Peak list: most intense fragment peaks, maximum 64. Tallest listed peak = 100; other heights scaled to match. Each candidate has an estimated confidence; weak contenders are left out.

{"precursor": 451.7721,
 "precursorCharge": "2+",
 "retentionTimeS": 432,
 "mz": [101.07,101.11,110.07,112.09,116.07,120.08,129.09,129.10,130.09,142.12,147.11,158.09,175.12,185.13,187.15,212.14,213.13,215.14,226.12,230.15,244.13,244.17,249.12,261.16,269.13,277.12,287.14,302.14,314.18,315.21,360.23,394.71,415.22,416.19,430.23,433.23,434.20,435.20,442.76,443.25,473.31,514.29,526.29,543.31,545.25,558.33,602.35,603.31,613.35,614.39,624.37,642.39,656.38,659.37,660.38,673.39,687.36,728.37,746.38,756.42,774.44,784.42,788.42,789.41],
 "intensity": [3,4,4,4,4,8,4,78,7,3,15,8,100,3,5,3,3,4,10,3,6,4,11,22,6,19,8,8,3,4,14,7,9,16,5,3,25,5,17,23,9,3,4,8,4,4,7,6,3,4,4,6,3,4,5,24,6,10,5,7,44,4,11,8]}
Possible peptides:
1. KTAEIVNK (confidence 99%)
PTMs: none
Formula: C39H71N11O13
Explained intensity: 49%
Bonds covered: 7 of 7
Source protein: 2,3-bisphosphoglycerate-independent phosphoglycerate mutase (apgM, Q6LXB3)
Taxon: Methanococcus maripaludis
Precursor neutral mass: 901.530 Da
Stretches of unproven order: none
Annotated peaks:
y1-18	129.10
y7	774.44
y6	673.39
p-17(2+)	443.25
y2	261.16
p-18(2+)	442.76
y1	147.11
y3	360.23
internal TAEI	415.22
y4	473.31
internal TAE	302.14
b5	543.31
y1-17	130.09
b7	756.42
y5	602.35
y2-17	244.13
b6	642.39
b4	430.23
a6	614.39
b5-17	526.29
a1	101.11
b6-18	624.37
b2	230.15
b2-17	213.13
b2-18	212.14

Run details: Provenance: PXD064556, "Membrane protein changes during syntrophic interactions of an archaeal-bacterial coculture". The study covers Nitratidesulfovibrio vulgaris str. Hildenborough and Methanococcus maripaludis S2. The sample: material: whole cells; medium: CCMA medium, anaerobic, 37 °C; time: stationary phase. Cleaved with trypsin. Data were collected with HCD fragmentation on Orbitrap Exploris 480.